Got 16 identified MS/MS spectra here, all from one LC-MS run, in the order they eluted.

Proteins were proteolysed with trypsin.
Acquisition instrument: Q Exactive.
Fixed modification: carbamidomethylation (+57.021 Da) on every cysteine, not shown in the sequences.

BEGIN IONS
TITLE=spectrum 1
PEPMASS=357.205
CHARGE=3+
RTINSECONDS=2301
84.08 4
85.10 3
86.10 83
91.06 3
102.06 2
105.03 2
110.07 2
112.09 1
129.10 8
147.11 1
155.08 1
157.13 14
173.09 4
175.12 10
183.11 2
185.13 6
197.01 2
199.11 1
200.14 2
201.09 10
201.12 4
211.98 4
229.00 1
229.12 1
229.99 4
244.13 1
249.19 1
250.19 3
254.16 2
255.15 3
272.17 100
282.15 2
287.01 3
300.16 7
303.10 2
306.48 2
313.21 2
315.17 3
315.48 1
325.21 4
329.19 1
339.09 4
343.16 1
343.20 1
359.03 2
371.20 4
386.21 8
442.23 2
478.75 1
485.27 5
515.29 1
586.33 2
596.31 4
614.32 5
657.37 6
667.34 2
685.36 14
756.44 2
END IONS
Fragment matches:
* 272.17 = y2
* 86.10 = L/I immonium
* 157.13 = a2
* 201.09 = internal-AE
* 175.12 = y1
* 386.21 = internal-AAKD
* 300.16 = internal-AEV
* 185.13 = b2
* 657.37 = y6
* 84.08 = K-NH3 immonium
* 201.12 = internal-EV-CO
* 371.20 = internal-AEVA
* 173.09 = internal-AE-CO
* 315.17 = internal-AKD
* 255.15 = y2-NH3
* 200.14 = internal-AK
* 586.33 = y5
* 756.44 = y7
* 102.06 = E immonium
* 254.16 = y2-H2O
* 282.15 = internal-AEV-H2O
* 329.19 = y6(2+)
* 112.09 = R-NH3 immonium
* 244.13 = internal-KD
* 515.29 = y4
* 229.12 = internal-EV
Interpretation: LAEVAAKDPR - 99%
Chemical formula: C46H80N14O15 | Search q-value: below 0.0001

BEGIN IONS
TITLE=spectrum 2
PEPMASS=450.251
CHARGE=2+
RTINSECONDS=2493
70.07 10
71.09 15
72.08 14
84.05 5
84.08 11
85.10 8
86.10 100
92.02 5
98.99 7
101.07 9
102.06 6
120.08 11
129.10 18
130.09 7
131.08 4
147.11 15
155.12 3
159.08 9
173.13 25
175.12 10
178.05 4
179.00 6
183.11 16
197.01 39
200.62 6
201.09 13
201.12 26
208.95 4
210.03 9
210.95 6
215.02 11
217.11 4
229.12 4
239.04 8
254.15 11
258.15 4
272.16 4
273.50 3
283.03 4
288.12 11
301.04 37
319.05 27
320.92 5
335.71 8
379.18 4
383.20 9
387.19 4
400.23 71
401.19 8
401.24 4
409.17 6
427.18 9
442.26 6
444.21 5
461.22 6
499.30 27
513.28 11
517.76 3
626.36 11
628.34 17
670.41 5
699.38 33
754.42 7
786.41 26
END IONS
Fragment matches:
* 86.10 = L/I immonium
* 400.23 = y4
* 699.38 = y7
* 499.30 = y5
* 786.41 = y8
* 201.12 = b2
* 173.13 = a2
* 628.34 = y6
* 183.11 = b2-H2O
* 72.08 = V immonium
* 201.09 = internal-AE
* 254.15 = b3-H2O
* 288.12 = internal-SAE
* 70.07 = P immonium
* 175.12 = y1
* 159.08 = internal-SA
* 383.20 = y4-NH3
* 200.62 = y4(2+)
* 102.06 = E immonium
* 84.05 = E-H2O immonium
* 387.19 = internal-SAEV
* 229.12 = internal-EV
* 131.08 = internal-SA-CO
* 272.16 = b3
Interpretation: LSAEVPAGR - 99%
Chemical formula: C38H66N12O13 | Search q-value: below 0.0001

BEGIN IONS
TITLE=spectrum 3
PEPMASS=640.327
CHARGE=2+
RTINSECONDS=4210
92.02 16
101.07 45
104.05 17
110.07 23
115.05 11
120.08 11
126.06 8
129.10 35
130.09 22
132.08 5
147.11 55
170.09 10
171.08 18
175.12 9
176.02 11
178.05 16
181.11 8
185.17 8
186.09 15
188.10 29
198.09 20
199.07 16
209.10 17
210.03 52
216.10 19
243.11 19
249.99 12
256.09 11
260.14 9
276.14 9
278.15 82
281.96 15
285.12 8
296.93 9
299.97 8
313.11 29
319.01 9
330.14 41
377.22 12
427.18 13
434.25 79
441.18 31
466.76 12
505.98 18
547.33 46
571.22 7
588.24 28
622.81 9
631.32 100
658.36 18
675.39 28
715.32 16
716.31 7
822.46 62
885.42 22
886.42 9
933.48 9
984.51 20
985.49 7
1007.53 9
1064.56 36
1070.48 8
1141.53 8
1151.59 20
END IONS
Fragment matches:
* 631.32 = precursor-H2O(2+)
* 278.15 = y2
* 434.25 = y4
* 822.46 = y7
* 147.11 = y1
* 547.33 = y5
* 101.07 = a1
* 330.14 = b4
* 1064.56 = y10
* 129.10 = y1-H2O
* 441.18 = b5-NH3
* 188.10 = a2
* 313.11 = b4-NH3
* 675.39 = y6
* 588.24 = b6-NH3
* 130.09 = y1-NH3
* 885.42 = b9-H2O
* 198.09 = b2-H2O
* 1151.59 = y11
* 216.10 = b2
* 243.11 = internal-GGQ
* 658.36 = y6-NH3
* 104.05 = M immonium
* 199.07 = b2-NH3
* 715.32 = b7-H2O
* 186.09 = internal-GQ
* 377.22 = y3
* 256.09 = b3-NH3
* 120.08 = F immonium
* 115.05 = internal-GG
* 886.42 = b9-NH3
* 260.14 = y2-H2O
* 1007.53 = y9
* 276.14 = internal-QF
* 716.31 = b7-NH3
Interpretation: QSGGQFQIGVMK - 99%
Chemical formula: C55H90N16O17S | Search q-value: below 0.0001

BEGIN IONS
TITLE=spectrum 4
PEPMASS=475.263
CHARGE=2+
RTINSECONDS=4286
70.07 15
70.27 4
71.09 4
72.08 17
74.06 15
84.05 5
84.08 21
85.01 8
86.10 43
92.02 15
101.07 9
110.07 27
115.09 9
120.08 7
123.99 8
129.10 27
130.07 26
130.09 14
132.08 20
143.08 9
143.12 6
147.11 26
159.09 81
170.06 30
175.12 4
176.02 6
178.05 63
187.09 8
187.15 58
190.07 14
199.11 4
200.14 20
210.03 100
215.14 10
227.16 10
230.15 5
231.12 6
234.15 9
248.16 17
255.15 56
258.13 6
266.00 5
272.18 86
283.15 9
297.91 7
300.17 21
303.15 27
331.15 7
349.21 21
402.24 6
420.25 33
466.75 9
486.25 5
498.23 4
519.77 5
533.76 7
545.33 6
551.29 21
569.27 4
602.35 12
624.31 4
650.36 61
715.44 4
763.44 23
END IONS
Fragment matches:
* 272.18 = a2
* 159.09 = W immonium
* 650.36 = y6
* 86.10 = L/I immonium
* 420.25 = y4
* 129.10 = y1-H2O
* 147.11 = y1
* 763.44 = y7
* 84.08 = K-NH3 immonium
* 551.29 = y5
* 300.17 = b2
* 349.21 = y3
* 248.16 = y2
* 72.08 = V immonium
* 74.06 = T immonium
* 130.09 = y1-NH3
* 466.75 = precursor-NH3(2+)
* 402.24 = y4-H2O
* 230.15 = y2-H2O
Interpretation: WLVMATTK - 99%
Chemical formula: C44H72N10O11S | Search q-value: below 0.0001

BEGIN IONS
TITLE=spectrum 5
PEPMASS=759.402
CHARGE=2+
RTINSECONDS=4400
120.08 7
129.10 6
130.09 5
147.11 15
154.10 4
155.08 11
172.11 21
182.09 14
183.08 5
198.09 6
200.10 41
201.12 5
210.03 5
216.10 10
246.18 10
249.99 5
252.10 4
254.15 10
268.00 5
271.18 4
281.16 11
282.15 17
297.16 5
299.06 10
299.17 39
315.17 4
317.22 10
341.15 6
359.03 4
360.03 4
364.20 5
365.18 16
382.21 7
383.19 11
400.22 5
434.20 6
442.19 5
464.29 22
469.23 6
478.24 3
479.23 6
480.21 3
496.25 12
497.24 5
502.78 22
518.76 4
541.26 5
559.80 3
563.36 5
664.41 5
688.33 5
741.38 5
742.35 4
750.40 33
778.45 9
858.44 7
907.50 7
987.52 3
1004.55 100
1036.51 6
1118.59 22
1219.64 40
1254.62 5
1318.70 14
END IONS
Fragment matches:
* 1004.55 = y9
* 200.10 = b2
* 1219.64 = y11
* 299.17 = b3
* 750.40 = precursor-H2O(2+)
* 464.29 = y4
* 1118.59 = y10
* 502.78 = y9(2+)
* 172.11 = a2
* 282.15 = b3-NH3
* 147.11 = y1
* 182.09 = b2-H2O
* 1318.70 = y12
* 496.25 = b5-H2O
* 383.19 = b4-NH3
* 281.16 = b3-H2O
* 216.10 = internal-TN
* 317.22 = y3
* 246.18 = y2
* 778.45 = y7
* 907.50 = y8
* 120.08 = F immonium
* 382.21 = b4-H2O
* 198.09 = internal-TN-H2O
* 1036.51 = b10-H2O
* 129.10 = y1-H2O
* 341.15 = internal-NPE
* 497.24 = b5-NH3
* 201.12 = internal-VT
* 664.41 = y6
* 183.08 = b2-NH3
* 400.22 = b4
* 442.19 = internal-TNPE
* 688.33 = internal-PENTVF
* 563.36 = y5
* 541.26 = internal-PENTV
* 130.09 = y1-NH3
* 1254.62 = b12-H2O
* 297.16 = internal-VTN-H2O
* 271.18 = a3
* 315.17 = internal-VTN
* 987.52 = y9-NH3
* 559.80 = y10(2+)
Interpretation: QAVTNPENTVFAVK - 99%
Chemical formula: C67H108N18O22 | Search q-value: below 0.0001

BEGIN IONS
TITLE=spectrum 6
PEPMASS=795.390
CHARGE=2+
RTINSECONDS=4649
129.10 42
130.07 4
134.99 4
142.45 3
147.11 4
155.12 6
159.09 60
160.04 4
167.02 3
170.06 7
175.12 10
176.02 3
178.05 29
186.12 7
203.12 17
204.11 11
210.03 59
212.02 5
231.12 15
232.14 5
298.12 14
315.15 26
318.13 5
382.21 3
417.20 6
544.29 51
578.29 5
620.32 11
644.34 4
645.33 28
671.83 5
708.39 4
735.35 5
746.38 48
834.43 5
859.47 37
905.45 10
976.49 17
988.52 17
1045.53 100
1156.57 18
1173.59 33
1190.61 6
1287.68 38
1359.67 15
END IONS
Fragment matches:
* 1045.53 = y10
* 159.09 = W immonium
* 544.29 = y5
* 746.38 = y7
* 859.47 = y8
* 1173.59 = y11
* 645.33 = y6
* 315.15 = internal-WQ
* 1156.57 = y11-NH3
* 988.52 = y9
* 203.12 = a2
* 1359.67 = y12
* 231.12 = b2
* 175.12 = y1
* 417.20 = b3
* 671.83 = y12-NH3(2+)
* 318.13 = internal-MW
* 232.14 = y2
* 578.29 = y11-H2O(2+)
Interpretation: VMWQGEITTPSQGR - 99%
Chemical formula: C68H108N20O22S | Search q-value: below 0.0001

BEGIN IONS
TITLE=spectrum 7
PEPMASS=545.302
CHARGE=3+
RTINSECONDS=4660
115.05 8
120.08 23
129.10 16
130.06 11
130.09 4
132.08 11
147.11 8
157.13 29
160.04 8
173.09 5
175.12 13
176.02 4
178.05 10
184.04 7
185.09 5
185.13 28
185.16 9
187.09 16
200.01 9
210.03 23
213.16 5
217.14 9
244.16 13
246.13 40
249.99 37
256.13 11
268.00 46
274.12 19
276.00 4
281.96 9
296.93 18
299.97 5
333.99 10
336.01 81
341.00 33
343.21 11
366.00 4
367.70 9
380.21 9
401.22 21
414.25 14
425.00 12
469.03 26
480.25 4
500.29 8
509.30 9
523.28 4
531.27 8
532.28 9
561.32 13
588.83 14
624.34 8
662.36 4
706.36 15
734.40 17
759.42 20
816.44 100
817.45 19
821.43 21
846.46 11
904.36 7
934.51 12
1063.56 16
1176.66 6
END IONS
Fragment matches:
* 817.45 = precursor(2+)
* 129.10 = y1-H2O
* 1063.56 = y10
* 588.83 = y11(2+)
* 244.16 = y2
* 532.28 = y10(2+)
* 147.11 = y1
* 1176.66 = y11
* 523.28 = y10-H2O(2+)
* 130.09 = y1-NH3
Interpretation: VASSLLGHELTANPPK - 90%
Chemical formula: C72H120N20O23 | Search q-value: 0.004
Looks chimeric with: SWGPTFAAPR [z=2] - y1 175.12, b2 274.12, y3 343.21, y4 414.25, y6 662.36, y8 816.44

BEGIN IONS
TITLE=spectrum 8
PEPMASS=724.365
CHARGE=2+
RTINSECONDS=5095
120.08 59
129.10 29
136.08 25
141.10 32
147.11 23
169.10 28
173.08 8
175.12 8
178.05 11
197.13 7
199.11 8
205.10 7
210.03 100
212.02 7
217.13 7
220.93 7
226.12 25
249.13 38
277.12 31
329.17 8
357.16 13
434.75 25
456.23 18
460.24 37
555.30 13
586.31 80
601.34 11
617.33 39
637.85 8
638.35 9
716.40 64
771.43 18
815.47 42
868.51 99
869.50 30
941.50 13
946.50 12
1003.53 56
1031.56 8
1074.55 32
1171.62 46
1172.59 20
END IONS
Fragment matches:
* 586.31 = y12(2+)
* 716.40 = y7
* 120.08 = F immonium
* 1003.53 = y10
* 1171.62 = y12
* 815.47 = y8
* 617.33 = y6
* 249.13 = a2
* 141.10 = internal-PA-CO
* 277.12 = b2
* 129.10 = y1-H2O
* 169.10 = internal-PA
* 226.12 = internal-PAG
* 147.11 = y1
* 555.30 = internal-PAGMVV
* 357.16 = internal-PAGM
* 946.50 = y9
Interpretation: FEPAGMVVGNDAIK - 99%
Chemical formula: C64H102N16O20S | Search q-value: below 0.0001

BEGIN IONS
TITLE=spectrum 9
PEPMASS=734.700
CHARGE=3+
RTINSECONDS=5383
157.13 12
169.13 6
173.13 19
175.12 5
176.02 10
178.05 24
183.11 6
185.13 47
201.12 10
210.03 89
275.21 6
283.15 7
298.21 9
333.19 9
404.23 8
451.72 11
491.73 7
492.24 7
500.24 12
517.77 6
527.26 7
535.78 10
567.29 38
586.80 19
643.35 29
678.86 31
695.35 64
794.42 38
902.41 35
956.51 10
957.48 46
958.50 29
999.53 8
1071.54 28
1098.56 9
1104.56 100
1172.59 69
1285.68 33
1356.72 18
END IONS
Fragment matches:
* 1104.56 = y9
* 695.35 = y6
* 957.48 = y8
* 794.42 = y7
* 567.29 = y5
* 173.13 = a2
* 500.24 = b9(2+)
* 451.72 = b8(2+)
* 201.12 = b2
* 1098.56 = b10
* 333.19 = y3
* 404.23 = y4
* 492.24 = b9-NH3(2+) 13C
* 491.73 = b9-NH3(2+)
* 183.11 = b2-H2O
* 175.12 = y1
Interpretation: VTEQSKDNPVFYVQYASAR - 99%
Chemical formula: C98H148N26O32 | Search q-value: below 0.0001
Looks chimeric with: IALTDEYFIEKK [z=2] - b2 185.13, y2 275.21, b3 298.21, y7 956.51, y8 1071.54, y9 1172.59, y10 1285.68, y11 1356.72

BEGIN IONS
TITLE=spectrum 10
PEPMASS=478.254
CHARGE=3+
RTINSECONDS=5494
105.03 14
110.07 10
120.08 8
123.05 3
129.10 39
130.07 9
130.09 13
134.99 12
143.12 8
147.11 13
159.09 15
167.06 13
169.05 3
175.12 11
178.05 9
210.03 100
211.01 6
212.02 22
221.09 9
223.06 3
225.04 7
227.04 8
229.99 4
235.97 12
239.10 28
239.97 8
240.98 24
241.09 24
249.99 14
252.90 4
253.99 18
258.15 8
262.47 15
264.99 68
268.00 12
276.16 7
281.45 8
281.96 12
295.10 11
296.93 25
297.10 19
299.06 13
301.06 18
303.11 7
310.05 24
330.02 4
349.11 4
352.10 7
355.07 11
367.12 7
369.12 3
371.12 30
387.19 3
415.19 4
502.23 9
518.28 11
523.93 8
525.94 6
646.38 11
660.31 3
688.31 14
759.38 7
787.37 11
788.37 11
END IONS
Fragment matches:
* 129.10 = y1-H2O
* 159.09 = W immonium
* 688.31 = b5
* 147.11 = y1
* 130.09 = y1-NH3
* 646.38 = y5
* 787.37 = b6
* 518.28 = y4
* 502.23 = b4
* 130.07 = y2-NH3(2+)
* 258.15 = y2-H2O
* 276.16 = y2
* 759.38 = a6
* 415.19 = b3
* 387.19 = a3
* 660.31 = a5
Interpretation: REESWVKLEEK - 90%
Chemical formula: C63H101N17O21 | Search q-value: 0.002

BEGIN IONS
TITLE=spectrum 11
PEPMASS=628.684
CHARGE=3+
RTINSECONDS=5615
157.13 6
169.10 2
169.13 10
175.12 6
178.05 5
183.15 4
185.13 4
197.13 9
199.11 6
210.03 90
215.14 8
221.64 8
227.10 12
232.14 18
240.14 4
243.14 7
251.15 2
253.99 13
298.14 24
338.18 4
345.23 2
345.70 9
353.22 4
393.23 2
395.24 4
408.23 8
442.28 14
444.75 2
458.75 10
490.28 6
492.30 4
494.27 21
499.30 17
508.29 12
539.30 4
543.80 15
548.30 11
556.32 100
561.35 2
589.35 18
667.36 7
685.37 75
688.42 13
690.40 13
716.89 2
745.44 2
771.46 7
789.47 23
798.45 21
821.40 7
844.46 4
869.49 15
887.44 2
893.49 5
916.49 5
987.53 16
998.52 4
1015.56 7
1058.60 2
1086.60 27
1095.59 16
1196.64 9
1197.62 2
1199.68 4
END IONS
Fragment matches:
* 556.32 = y6
* 685.37 = y7
* 1086.60 = b11
* 298.14 = internal-PEA
* 789.47 = b8
* 798.45 = y8
* 232.14 = y2
* 589.35 = b6
* 499.30 = y5
* 1095.59 = y11
* 543.80 = b11(2+)
* 869.49 = y9
* 442.28 = y4
* 688.42 = b7
* 508.29 = b10(2+)
* 227.10 = internal-PE
* 548.30 = y11(2+)
* 169.13 = a2
* 197.13 = b2
* 1196.64 = y12
* 215.14 = internal-LE-CO
* 221.64 = y4(2+)
* 771.46 = b8-H2O
* 243.14 = internal-LE
* 1015.56 = b10
* 667.36 = y7-H2O
* 157.13 = internal-AI-CO
* 490.28 = internal-PAAIH
* 199.11 = internal-TP
* 175.12 = y1
* 240.14 = internal-PAA
* 353.22 = internal-PAAI
* 844.46 = y17(2+)
* 1199.68 = b12
* 185.13 = internal-AI
* 338.18 = internal-HVT
* 998.52 = y10
* 395.24 = b8(2+)
* 539.30 = y6-NH3
* 345.23 = y3
* 393.23 = internal-AAIH
* 169.10 = internal-PA
* 561.35 = a6
* 716.89 = y14(2+)
* 251.15 = internal-IH
Interpretation: VPAAIHVTPEALEGGPIGR - 99%
Chemical formula: C84H138N24O25 | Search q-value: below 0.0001

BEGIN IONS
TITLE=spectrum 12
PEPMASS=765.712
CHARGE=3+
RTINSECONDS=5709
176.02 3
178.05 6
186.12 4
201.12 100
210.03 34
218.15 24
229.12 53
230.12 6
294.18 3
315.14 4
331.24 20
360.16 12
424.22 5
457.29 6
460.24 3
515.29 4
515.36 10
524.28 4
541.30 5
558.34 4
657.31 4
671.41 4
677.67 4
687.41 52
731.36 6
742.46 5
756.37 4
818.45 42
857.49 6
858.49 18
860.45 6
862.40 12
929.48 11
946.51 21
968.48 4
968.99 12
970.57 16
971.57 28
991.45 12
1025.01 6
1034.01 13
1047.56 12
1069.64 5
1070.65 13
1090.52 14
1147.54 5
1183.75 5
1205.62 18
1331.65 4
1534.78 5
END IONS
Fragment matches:
* 201.12 = a2
* 229.12 = b2
* 687.41 = y7
* 818.45 = y8
* 218.15 = y2
* 946.51 = y9
* 331.24 = y3
* 1205.62 = y12
* 1090.52 = b10
* 1034.01 = y20(2+)
* 991.45 = b9
* 1047.56 = y10
* 862.40 = b8
* 360.16 = b3
* 929.48 = y9-NH3
* 515.36 = y5
* 230.12 = internal-TQ
* 860.45 = y17(2+)
* 1025.01 = y20-H2O(2+)
* 1147.54 = b11
* 1534.78 = y15
* 524.28 = y10(2+)
* 186.12 = internal-GK
* 968.48 = y19(2+)
Interpretation: DIMSEGKTEVGTTQMGDAIIAK - 99%
Chemical formula: C95H163N25O36S2 | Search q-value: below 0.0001

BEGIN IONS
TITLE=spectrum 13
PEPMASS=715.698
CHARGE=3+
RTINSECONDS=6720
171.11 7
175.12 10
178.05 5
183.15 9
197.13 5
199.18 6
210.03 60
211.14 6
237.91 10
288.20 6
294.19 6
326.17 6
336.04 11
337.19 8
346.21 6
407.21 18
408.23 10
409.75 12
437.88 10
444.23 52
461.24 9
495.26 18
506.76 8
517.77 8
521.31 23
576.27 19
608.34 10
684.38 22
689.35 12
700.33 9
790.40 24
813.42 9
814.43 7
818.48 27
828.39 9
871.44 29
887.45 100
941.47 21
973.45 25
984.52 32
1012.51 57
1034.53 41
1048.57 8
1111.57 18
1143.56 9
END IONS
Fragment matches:
* 887.45 = y8
* 1012.51 = b10
* 444.23 = y8(2+)
* 1034.53 = y9
* 984.52 = a10
* 790.40 = y7
* 521.31 = b6
* 684.38 = b7
* 941.47 = b9
* 576.27 = y5
* 1111.57 = b11
* 689.35 = y6
* 408.23 = internal-PPAAA
* 813.42 = b8
* 183.15 = a2
* 461.24 = y4
* 337.19 = internal-PPAA
* 517.77 = y9(2+)
* 171.11 = internal-AV
* 211.14 = b2
* 346.21 = y3
Interpretation: LPPAAAYEQAVFPTLDDQAK - 98%
Chemical formula: C98H149N23O31 | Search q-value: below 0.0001

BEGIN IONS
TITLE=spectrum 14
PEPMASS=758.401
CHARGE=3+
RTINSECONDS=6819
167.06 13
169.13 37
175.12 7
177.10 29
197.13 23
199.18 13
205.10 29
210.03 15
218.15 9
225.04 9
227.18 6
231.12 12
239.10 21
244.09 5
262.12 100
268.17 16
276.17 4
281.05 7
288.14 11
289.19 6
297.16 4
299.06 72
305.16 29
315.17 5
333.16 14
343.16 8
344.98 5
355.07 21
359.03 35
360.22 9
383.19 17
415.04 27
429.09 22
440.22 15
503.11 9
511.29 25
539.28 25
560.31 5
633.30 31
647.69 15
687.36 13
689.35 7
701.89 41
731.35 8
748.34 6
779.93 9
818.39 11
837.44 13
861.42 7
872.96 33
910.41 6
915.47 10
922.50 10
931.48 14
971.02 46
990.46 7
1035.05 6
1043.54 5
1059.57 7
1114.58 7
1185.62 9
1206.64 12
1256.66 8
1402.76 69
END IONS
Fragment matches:
* 262.12 = b3
* 1402.76 = y13
* 971.02 = y19(2+)
* 701.89 = y13(2+)
* 169.13 = internal-PV-CO
* 872.96 = y17(2+)
* 177.10 = a2
* 305.16 = a4
* 205.10 = b2
* 539.28 = internal-PVADGV
* 197.13 = internal-PV
* 383.19 = internal-PVAD
* 268.17 = internal-APV
* 440.22 = internal-PVADG
* 931.48 = y9
* 333.16 = b4
* 837.44 = y16(2+)
* 1206.64 = y11
* 818.39 = y8
* 922.50 = y18(2+)
* 779.93 = y15(2+)
* 218.15 = y2
* 360.22 = y4
* 343.16 = internal-VADG
* 689.35 = y7
* 1059.57 = y10
* 1035.05 = y21(2+)
* 289.19 = y3
* 244.09 = internal-ADG
* 560.31 = y6
* 276.17 = internal-FK
Interpretation: GFGAPVADGVPVFKIEEAEAAAK - 99%
Chemical formula: C104H161N25O32 | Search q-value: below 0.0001

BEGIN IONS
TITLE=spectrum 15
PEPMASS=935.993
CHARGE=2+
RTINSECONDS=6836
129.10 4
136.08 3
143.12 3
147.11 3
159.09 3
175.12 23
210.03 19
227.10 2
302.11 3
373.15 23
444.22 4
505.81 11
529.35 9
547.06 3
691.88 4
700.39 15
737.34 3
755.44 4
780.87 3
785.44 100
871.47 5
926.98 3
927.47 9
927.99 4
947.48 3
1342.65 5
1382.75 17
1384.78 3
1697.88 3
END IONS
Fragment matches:
* 785.44 = y14(2+)
* 373.15 = b3
* 175.12 = y1
* 1382.75 = y12-NH3
* 700.39 = y12(2+)
* 505.81 = y9(2+)
* 529.35 = y5
* 1342.65 = b11
* 755.44 = y7
* 691.88 = y12-NH3(2+)
* 926.98 = precursor-H2O(2+)
* 159.09 = W immonium
* 302.11 = b2
* 136.08 = Y immonium
* 227.10 = internal-PE
Interpretation: WDAVPYEVRPEAGLLR - 90%
Chemical formula: C86H131N23O24 | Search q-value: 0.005

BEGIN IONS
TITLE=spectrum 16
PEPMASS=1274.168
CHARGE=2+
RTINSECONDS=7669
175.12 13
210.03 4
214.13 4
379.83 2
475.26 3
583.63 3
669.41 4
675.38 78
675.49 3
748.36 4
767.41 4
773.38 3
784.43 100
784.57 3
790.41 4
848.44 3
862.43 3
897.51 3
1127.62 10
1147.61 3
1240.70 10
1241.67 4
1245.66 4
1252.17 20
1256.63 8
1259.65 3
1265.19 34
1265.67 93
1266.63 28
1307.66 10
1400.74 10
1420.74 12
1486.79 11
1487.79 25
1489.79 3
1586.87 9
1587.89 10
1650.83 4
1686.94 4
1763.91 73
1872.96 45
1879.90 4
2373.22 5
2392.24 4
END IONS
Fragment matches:
* 784.43 = b8
* 1265.67 = precursor-NH3(2+)
* 675.38 = y7
* 1763.91 = y16
* 1872.96 = b17
* 175.12 = y1
* 1420.74 = y13
* 1400.74 = b13
* 1240.70 = b12
* 1307.66 = y12
* 1127.62 = b11
* 2373.22 = b23
* 214.13 = b2
* 790.41 = y8
* 767.41 = b8-NH3
* 1650.83 = y15
* 669.41 = b7
* 1147.61 = y11
* 897.51 = b9
* 475.26 = y5
* 773.38 = y8-NH3
Interpretation: RGGVSVIDLTELCPIFDISGTAAR - 90%
Chemical formula: C110H183N31O36S | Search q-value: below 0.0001